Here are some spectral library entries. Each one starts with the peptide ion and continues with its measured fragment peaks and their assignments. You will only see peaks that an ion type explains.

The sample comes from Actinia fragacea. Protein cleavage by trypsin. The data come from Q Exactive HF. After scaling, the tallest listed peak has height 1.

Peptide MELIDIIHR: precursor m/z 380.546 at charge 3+
(102.055, 0.195) = immonium E
(104.053, 0.735) = immonium M
(110.071, 0.226) = immonium H
(175.118, 0.442) = y1+
(199.179, 0.445) = internal LI-CO
(201.123, 0.269) = internal ID-CO
(215.138, 0.422) = internal EL-CO
(227.174, 0.082) = internal LI
(229.117, 0.127) = internal ID
(233.094, 0.423) = a2+
(243.133, 0.157) = internal EL
(261.089, 0.298) = b2+
(312.176, 0.571) = y2+
(342.201, 0.114) = internal LID
(374.173, 0.097) = b3+
(383.730, 0.116) = y6++
(425.259, 0.520) = y3+
(538.343, 0.438) = y4+
(653.369, 1.000) = y5+
(766.451, 0.309) = y6+
ID confidence: 99%

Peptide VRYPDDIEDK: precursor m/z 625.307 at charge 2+
(102.055, 0.214) = immonium E
(129.102, 0.918) = y1-H2O+
(130.086, 0.385) = y1-NH3+
(136.075, 0.372) = immonium Y
(147.112, 0.664) = y1+
(239.149, 0.186) = b2-NH3+
(244.127, 0.163) = y2-H2O+
(262.138, 0.707) = y2+
(373.169, 0.164) = y3-H2O+
(391.179, 0.114) = y3+
(504.262, 0.215) = y4+
(619.285, 0.107) = y5+
(631.316, 0.227) = b5+
(746.343, 1.000) = b6+
(859.429, 0.250) = b7+
(960.467, 0.151) = a8+
(988.468, 0.496) = b8+
(994.424, 0.142) = y8+
(1103.495, 0.438) = b9+
ID confidence: 99%